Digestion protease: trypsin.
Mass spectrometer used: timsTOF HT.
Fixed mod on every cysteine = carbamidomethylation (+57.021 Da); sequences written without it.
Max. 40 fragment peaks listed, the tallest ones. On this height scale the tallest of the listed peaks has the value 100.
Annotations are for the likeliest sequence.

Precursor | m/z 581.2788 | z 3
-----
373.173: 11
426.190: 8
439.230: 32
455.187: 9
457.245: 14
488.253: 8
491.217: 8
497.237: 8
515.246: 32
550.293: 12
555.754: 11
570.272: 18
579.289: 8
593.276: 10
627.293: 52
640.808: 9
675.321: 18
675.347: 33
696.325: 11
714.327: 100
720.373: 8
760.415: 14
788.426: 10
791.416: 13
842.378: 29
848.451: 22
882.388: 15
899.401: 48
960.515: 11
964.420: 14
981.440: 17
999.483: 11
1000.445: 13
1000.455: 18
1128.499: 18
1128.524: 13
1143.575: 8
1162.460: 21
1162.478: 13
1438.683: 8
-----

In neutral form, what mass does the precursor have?
Mass (neutral) 1740.815 Da, computed as (m/z − 1.00728) × 3.

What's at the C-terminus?
That is arginine (R).

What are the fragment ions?
mz,ion
373.17,b4
439.23,y3
497.24,b6-H2O
515.25,b6
555.75,y11-H2O++
570.27,y4
627.29,y5
640.81,y13-H2O++
696.33,y6-H2O
714.33,y6
842.38,y7
882.39,y8-NH3
899.40,y8
1000.46,y9
1128.50,y11
1438.68,y15-H2O

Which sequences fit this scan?
- ADVSAAVGATGQSGMTYR | 99%

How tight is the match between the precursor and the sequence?
The error is +2.6 ppm relative to the theoretical m/z of 581.2773.

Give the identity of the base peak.
The ion y6 accounts for m/z 714.327: the last 6 residues (SGMTYR), charge 1+.